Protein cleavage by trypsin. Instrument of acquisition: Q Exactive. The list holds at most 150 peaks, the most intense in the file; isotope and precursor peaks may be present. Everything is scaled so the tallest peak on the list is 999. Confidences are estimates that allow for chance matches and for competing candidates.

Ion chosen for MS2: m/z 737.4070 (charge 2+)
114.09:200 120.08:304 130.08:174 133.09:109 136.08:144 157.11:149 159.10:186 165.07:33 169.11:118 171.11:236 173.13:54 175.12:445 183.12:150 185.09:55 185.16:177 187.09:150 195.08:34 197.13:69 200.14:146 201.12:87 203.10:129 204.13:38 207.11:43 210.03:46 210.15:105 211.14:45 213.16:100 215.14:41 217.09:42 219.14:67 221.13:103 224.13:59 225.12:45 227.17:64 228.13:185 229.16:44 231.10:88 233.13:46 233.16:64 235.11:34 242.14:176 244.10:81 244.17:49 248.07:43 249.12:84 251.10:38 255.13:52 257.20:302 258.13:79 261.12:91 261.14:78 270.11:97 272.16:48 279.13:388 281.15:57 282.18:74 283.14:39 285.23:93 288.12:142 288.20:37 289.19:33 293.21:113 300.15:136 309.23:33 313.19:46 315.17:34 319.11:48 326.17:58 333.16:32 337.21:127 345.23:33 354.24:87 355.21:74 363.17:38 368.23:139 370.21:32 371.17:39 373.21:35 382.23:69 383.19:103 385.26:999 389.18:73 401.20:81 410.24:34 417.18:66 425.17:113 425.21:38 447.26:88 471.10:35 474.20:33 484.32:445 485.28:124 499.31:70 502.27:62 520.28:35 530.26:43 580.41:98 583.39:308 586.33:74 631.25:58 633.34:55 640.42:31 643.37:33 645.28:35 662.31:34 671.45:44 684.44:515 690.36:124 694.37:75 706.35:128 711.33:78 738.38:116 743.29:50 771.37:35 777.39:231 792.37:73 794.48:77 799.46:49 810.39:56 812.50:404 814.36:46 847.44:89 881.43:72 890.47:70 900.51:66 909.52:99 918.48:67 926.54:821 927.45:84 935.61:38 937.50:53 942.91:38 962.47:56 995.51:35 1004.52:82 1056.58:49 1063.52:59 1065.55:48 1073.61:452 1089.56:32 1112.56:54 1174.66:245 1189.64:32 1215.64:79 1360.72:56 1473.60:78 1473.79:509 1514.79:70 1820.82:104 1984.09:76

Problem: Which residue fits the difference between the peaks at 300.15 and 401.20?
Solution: Delta = 101.05; match: threonine (T) (residue mass 101.05).

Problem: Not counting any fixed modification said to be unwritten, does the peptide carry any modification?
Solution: The answer is no.

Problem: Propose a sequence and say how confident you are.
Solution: LGETFNQTVVPLR
Certainty: 0.99

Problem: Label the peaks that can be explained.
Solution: y3 385.26; y8 926.54; y6 684.44; y9 1073.61; y1 175.12; y4 484.32; y7 812.50; y5 583.39; imm(F) 120.08; y10 1174.66; b2 171.11; y1-H2O 157.11; int GET 288.12; y3-NH3 368.23; b3 300.15; b4-H2O 383.19; int TF-CO 221.13; y8-NH3 909.52; int GET-H2O 270.11; int TV 201.12; int TF 249.12; b4 401.20; y7-H2O 794.48; int VP 197.13; y12 1360.72; int TV-CO 173.13; y9-NH3 1056.58; a3 272.16; int PL 211.14; b5-H2O 530.26; int TFN 363.17; y2 288.20; a4 373.21; b6-NH3 645.28; b6 662.31; b10 1089.56
Another precursor seems to contribute: VVNALAQPIDGKGQIPASEFR (3+), giving b3 313.19; y6 706.35; y11 1189.64; y14 1514.79